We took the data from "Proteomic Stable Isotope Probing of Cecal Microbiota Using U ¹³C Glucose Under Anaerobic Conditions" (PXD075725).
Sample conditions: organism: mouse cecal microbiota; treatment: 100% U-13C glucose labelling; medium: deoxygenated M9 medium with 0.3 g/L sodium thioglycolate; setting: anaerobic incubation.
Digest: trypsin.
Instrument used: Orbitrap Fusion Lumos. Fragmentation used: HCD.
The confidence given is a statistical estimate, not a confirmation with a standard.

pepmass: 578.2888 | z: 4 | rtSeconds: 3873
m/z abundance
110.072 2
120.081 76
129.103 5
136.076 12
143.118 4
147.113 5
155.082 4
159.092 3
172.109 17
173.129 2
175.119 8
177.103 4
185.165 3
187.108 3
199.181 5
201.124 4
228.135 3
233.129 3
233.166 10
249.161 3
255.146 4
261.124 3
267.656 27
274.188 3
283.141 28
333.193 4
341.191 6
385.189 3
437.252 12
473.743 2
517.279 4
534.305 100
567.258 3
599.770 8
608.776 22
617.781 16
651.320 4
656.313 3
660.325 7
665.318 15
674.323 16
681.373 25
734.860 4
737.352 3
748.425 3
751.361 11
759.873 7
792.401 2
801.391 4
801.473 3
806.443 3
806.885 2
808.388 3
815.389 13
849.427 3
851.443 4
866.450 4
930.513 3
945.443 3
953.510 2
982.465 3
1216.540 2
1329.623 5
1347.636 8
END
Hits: {"EDLEHLAHMGTLPGQFPYVR": 0.99}
Modified residues: none
Chemical formula: C104H156N28O30S
Backbone bonds with an ion: 13 of 19
Observed mass: 2309.126 Da
Identified fragments:
y1: 175.12
y2: 274.19
y3: 437.25
y4: 534.31
y4²⁺: 267.66
y5: 681.37
y5²⁺: 341.19
y7: 866.45
b6: 737.35
b7: 808.39
b8: 945.44
b10²⁺: 567.26
b11²⁺: 617.78
b12: 1347.64
b12²⁺: 674.32
b14²⁺: 751.36
b15²⁺: 815.39
y4-NH3: 517.28
y6-NH3: 792.40
y7-NH3: 849.43
y8-NH3²⁺: 473.74
b11-H2O: 1216.54
b11-H2O²⁺: 608.78
b12-H2O: 1329.62
b12-H2O²⁺: 665.32
b15-NH3²⁺: 806.89
internal PG: 155.08
internal PY-CO: 233.13
internal PY: 261.12
internal PGQ: 283.14
imm. H: 110.07
imm. F: 120.08
imm. Y: 136.08